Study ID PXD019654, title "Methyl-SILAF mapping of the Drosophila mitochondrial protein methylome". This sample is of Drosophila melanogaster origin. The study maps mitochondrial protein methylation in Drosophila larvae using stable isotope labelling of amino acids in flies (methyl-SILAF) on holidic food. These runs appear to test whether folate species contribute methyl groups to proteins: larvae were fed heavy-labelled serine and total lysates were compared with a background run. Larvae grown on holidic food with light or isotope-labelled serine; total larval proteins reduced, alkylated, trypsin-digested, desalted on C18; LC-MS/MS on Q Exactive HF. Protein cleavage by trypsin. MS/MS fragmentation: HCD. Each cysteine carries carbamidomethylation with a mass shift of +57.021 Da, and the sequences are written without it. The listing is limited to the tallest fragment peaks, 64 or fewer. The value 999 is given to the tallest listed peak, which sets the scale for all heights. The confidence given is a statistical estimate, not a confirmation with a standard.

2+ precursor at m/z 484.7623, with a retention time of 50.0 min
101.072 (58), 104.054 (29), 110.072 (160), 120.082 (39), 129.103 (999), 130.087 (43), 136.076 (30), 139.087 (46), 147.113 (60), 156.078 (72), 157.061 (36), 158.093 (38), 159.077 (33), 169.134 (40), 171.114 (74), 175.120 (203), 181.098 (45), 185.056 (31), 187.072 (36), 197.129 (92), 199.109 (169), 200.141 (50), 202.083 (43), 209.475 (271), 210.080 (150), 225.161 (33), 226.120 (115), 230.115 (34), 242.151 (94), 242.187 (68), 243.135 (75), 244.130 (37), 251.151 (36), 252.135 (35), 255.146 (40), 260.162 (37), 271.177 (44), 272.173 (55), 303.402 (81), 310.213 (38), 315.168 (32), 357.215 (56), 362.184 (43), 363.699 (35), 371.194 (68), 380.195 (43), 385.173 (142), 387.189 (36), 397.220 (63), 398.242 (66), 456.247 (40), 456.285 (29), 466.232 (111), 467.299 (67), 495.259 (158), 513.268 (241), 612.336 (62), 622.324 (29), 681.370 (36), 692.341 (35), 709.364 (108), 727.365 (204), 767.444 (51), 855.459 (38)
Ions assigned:
ion	m/z
y2+ +QL	260.162
y3+ +H	397.220
y6+ +KEL	767.444
b2+ +SN	202.083
b4++ +KE	230.115
b6+ +LH	709.364
y2-H2O+	242.151
y2-NH3+	243.135
y3-NH3+	380.195
y5-NH3+	622.324
b2-NH3+	185.056
b6-NH3+	692.341
a6+	681.370
imm Q	101.072
imm H	110.072
Best match: SNKELHQL
Conf.: fair
Measured neutral mass: 967.510 Da